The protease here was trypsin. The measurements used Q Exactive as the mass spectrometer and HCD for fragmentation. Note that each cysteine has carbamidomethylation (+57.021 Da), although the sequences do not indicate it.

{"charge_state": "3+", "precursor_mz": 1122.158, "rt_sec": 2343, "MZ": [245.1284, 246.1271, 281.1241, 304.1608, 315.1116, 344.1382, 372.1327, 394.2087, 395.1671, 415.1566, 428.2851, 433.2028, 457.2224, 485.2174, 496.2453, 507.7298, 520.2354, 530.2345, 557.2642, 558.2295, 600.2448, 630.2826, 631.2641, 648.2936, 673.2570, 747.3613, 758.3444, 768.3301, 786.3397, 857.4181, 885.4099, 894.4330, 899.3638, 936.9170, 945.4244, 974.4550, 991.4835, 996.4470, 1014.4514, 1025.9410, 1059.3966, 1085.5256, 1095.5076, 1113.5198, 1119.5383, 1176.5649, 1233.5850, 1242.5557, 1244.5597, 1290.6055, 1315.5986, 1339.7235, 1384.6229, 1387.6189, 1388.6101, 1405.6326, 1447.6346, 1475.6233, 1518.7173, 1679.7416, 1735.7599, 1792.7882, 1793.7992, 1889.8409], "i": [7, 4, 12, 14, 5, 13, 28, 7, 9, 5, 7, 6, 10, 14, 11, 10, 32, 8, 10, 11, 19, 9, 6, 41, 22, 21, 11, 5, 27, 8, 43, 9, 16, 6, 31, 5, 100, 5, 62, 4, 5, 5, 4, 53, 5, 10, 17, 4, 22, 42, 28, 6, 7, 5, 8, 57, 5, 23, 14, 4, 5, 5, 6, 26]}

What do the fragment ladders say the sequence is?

The precursor sits at m/z 1122.158 with charge 3+, so the neutral mass is 3363.452 Da.

With water plus a proton (19.018) as the starting point, the y ladder from the C-terminus reads:
y2 304.1608: +285.1430 = a gap (could be E + R, or V + W, in either order)
y3 433.2028: +129.0420 = E
y4 520.2354: +87.0326 = S
y5 648.2936: +128.0582 = Q
y6 747.3613: +99.0677 = V
y7 894.4330: +147.0717 = F
y8 991.4835: +97.0505 = P
y9 1119.5383: +128.0548 = Q
y10 1176.5649: +57.0266 = G
y11 1233.5850: +57.0201 = G
y12 1290.6055: +57.0205 = G
y13 1405.6326: +115.0271 = a gap consistent with D
y14 1518.7173: +113.0847 = L/I
y16 1735.7599: +217.0426 = a gap (could be C(+57.02) + G, in either order)
y17 1792.7882: +57.0283 = G
y18 1889.8409: +97.0527 = P
End of the y ladder to MH+: 1474.62 = a stretch that the mass alone does not identify

Stepping through the b ions from the N-terminus, beginning from a proton (1.007):
b 395.1671: +394.1598 = a stretch that the mass alone does not identify
b 558.2295: +163.0624 = Y
b 673.2570: +115.0275 = D
b 786.3397: +113.0827 = L/I
b 885.4099: +99.0702 = V
b 1014.4514: +129.0415 = E
b 1113.5198: +99.0684 = V
b 1244.5597: +131.0399 = M
b 1315.5986: +71.0389 = A
b 1475.6233: +160.0247 = C(+57.02)

Putting the steps together: <394.1598>YDLVEVMACPG<217.0426>L<115.0271>GGGQPFVQSE<285.1430>. This is not a full sequence. L = Leu or Ile.

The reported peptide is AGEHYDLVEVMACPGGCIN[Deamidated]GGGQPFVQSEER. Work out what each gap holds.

AGEH accounts for the 394.1598 gap (calc. 394.160).
GC[Carbamidomethyl] accounts for the 217.0426 gap (calc. 217.052).
N[Deamidated] accounts for the 115.0271 gap (calc. 115.027).
ER accounts for the 285.1430 gap (calc. 285.144).
Its calculated mass is 3363.459 Da, and the precursor gives 3363.452.

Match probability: 99%
Annotated peaks: {"245.1284": "internal PF", "304.1608": "y2", "315.1116": "internal CPG", "372.1327": "internal CPGG", "395.1671": "b4", "433.2028": "y3", "485.2174": "internal PGGCI", "496.2453": "y8 2+", "507.7298": "b9 2+", "520.2354": "y4", "530.2345": "a5", "557.2642": "b10 2+", "558.2295": "b5", "600.2448": "internal PGGCIN[Deamidated]", "630.2826": "y5-H2O", "631.2641": "y5-NH3", "648.2936": "y5", "673.2570": "b6", "747.3613": "y6", "758.3444": "a7", "768.3301": "b7-H2O", "786.3397": "b7", "857.4181": "a8", "885.4099": "b8", "894.4330": "y7", "936.9170": "y18-NH3 2+", "945.4244": "y18 2+", "974.4550": "y8-NH3", "991.4835": "y8", "996.4470": "b9-H2O", "1014.4514": "b9", "1085.5256": "a10", "1095.5076": "b10-H2O", "1113.5198": "b10", "1119.5383": "y9", "1176.5649": "y10", "1233.5850": "y11", "1244.5597": "b11", "1290.6055": "y12", "1315.5986": "b12", "1387.6189": "y13-H2O", "1388.6101": "y13-NH3", "1405.6326": "y13", "1447.6346": "a13", "1475.6233": "b13", "1518.7173": "y14", "1735.7599": "y16", "1792.7882": "y17", "1793.7992": "y17 isotope", "1889.8409": "y18"}